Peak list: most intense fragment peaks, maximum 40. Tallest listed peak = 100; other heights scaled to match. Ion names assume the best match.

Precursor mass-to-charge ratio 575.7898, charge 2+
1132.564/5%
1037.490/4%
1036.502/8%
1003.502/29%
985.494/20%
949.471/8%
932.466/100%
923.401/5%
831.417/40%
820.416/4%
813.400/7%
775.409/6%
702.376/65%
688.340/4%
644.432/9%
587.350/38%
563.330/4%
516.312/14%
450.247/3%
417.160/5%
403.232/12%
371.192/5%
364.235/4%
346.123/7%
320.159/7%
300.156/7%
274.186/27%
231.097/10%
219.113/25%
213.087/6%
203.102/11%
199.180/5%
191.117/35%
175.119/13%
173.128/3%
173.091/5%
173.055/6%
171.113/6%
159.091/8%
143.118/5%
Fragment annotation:
175.119	y1
274.186	y2
403.232	y3
516.312	y4
587.350	y5
702.376	y6
831.417	y7
932.466	y8
1003.502	y9
219.113	b2
320.159	b3
985.494	y9-H2O
191.117	a2
173.091	internal AT
203.102	internal TE-CO
213.087	internal TE-H2O
231.097	internal TE
300.156	internal DAL
346.123	internal TED
417.160	internal ATED
Proposed peptide: FATEDALEVR [secure, 99%]
Modified residues: none
Elemental formula: C50H79N13O18
Theoretical neutral mass: 1149.5666 Da
Intensity explained: 81%
Protein: Unconventional myosin-Ic (MYO1C, O00159)
Precursor neutral mass: 1149.565 Da
Termini: one end was not made by the enzyme
Order not shown by the fragments: none

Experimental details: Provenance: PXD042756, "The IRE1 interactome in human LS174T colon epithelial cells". Source organism: Homo sapiens. The sample was digested using trypsin. Source instrument: Q Exactive. Multiply charged fragments may be listed at their singly charged m/z, since the data were charge-deconvoluted.